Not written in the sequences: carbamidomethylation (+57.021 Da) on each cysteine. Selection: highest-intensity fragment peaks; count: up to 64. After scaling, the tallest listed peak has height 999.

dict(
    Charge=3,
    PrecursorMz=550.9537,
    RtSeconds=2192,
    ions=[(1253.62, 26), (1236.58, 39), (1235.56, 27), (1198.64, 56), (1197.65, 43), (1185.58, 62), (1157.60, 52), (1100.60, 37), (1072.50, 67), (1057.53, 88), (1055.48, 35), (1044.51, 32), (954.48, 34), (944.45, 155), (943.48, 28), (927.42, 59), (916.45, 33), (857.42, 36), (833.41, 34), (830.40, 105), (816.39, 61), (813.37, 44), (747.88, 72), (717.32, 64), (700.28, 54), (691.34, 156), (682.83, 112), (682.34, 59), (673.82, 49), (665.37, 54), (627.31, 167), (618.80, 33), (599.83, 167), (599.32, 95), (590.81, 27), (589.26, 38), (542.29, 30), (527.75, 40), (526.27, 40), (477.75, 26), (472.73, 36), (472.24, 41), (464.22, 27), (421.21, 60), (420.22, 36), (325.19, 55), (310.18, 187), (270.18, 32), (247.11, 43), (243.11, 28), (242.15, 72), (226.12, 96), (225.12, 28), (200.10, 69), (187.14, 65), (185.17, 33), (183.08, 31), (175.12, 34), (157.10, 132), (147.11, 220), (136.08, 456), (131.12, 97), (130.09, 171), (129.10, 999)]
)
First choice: GVIQSERTDLNQYK - good, 90%
Formula: C70H115N21O25
Calculated mass: 1649.8373 Da
Mass error: +1.2 ppm
Explained intensity: 56%
Bond coverage: 6 of 13
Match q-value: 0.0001
Observed mass: 1649.839 Da
Order not shown by the fragments: G1-V2, S5-D9, L10-Q12
Interpreted peaks:
129.10	a2
130.09	y1-NH3
136.08	Imm-Y
147.11	y1
157.10	b2
242.15	internal IQ
243.11	internal NQ
270.18	b3
310.18	y2
420.22	y3-H2O
421.21	y3-NH3
618.80	y10-NH3 2+
627.31	y10 2+
665.37	y5
682.83	y11-NH3 2+
691.34	y11 2+
747.88	y12 2+
1236.58	y10-NH3
1253.62	y10

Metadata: Digested with trypsin. The instrument was Q Exactive, and the fragmentation method was HCD.